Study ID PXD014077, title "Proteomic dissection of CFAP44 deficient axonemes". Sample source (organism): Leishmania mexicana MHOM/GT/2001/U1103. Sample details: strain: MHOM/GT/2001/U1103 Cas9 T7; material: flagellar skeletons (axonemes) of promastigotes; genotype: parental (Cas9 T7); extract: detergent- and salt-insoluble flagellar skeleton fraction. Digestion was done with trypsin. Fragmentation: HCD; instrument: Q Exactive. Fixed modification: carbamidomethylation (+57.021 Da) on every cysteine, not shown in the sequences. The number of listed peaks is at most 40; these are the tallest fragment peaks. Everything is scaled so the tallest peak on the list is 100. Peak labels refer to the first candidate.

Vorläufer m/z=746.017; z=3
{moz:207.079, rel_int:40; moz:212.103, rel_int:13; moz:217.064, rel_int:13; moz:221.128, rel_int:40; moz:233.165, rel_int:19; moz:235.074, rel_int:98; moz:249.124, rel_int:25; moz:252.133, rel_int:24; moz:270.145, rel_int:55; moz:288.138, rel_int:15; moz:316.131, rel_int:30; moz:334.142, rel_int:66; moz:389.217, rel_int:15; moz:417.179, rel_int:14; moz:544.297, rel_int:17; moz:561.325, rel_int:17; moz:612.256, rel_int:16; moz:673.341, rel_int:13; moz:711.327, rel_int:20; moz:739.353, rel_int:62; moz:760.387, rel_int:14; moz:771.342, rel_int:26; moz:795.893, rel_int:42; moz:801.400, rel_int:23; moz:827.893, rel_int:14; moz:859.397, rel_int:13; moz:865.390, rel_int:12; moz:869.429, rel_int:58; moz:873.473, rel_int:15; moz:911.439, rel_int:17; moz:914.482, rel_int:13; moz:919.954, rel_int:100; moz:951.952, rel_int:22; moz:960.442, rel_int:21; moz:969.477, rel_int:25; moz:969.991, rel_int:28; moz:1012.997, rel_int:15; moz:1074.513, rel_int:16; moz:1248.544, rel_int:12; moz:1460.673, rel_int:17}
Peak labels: y13++ (827.893), y15++ (951.952), b2 (235.074), b3 (334.142), y4-CH4SO (561.325), y6-NH3 (865.390), y13-CH4SO++ (795.893), y15-CH4SO++ (919.954), b2-H2O (217.064), b3-CH4SO (270.145), b3-H2O (316.131), b4-H2O (417.179), a2 (207.079)
Leading candidate: M(+15.99)SVTFIGNNTCIQEM(+15.99)FRR 0.60; other 0.40